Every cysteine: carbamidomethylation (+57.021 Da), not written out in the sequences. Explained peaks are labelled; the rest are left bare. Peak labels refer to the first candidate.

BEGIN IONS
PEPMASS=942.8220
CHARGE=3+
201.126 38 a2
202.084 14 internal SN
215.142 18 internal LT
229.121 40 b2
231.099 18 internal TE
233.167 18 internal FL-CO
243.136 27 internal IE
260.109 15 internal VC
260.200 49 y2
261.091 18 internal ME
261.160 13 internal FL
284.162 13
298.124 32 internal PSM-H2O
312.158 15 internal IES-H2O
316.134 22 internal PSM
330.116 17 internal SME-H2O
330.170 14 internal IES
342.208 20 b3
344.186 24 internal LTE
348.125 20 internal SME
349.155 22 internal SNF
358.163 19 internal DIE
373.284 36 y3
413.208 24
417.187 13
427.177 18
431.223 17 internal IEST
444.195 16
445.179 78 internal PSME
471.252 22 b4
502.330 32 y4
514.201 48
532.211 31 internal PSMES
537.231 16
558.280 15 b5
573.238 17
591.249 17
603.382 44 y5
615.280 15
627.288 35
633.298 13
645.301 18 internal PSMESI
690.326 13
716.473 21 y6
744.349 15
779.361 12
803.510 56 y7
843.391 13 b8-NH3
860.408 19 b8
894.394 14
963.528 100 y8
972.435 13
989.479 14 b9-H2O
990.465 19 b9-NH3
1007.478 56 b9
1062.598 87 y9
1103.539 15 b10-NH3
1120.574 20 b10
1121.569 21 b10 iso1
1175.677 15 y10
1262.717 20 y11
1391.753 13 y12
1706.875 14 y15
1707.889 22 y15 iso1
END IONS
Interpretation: LDIESTSNFLPSMESIVCSLTEILK (99%)
Monoisotopic mass: 2825.4078 Da
Error: +12.8 ppm
Bonds covered: 18 of 24
Residues the ladder does not order: L1-D2, T6-N8, P11-M13, L24-K25

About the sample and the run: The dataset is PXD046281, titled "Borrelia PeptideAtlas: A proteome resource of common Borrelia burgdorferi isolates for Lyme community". Derived from Borreliella burgdorferi. Sample details: strain: B31; time: stationary phase; method: Q Exactive.